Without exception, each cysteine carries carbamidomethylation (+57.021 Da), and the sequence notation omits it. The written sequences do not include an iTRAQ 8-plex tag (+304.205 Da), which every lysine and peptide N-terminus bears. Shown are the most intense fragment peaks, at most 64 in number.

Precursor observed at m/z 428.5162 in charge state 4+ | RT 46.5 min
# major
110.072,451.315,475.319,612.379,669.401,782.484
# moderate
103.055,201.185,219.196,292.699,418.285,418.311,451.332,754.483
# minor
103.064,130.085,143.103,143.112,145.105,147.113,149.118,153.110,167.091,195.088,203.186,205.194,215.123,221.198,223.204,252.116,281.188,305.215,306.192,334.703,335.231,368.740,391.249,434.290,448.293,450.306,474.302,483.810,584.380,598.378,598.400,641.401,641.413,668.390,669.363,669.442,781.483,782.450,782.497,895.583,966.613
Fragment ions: 451.315 [y(1)], 598.378 [y(2)], 475.319 [b(2)], 612.379 [b(3)], 669.401 [b(4)], 782.484 [b(5)], 895.583 [b(6)], 448.293 [b(6)++], 966.613 [b(7)], 483.810 [b(7)++], 434.290 [y(1)-NH3], 584.380 [a(3)], 195.088 [int GH], 110.072 [immonium H], 305.215 [intact tag]
Peptide call: LGHGLLAFFK
Confidence in the match: very strong
Monoisotopic mass: 1710.0442 Da | Share of listed intensity explained: 58% | Bonds covered: 8 of 9 | Protein match: Calpain 5 (CAPN5, A0ABI7YAF7) | Protein positions: 268-277 | Measured neutral mass: 1710.036 Da | Residues the ladder does not order: L1-G2

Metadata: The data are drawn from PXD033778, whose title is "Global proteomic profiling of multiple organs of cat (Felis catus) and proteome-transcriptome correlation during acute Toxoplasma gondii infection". Sample: Felis catus. The sample: time: 7 days post-infection. Protein digestion was performed with trypsin. Spectra from TripleTOF 5600.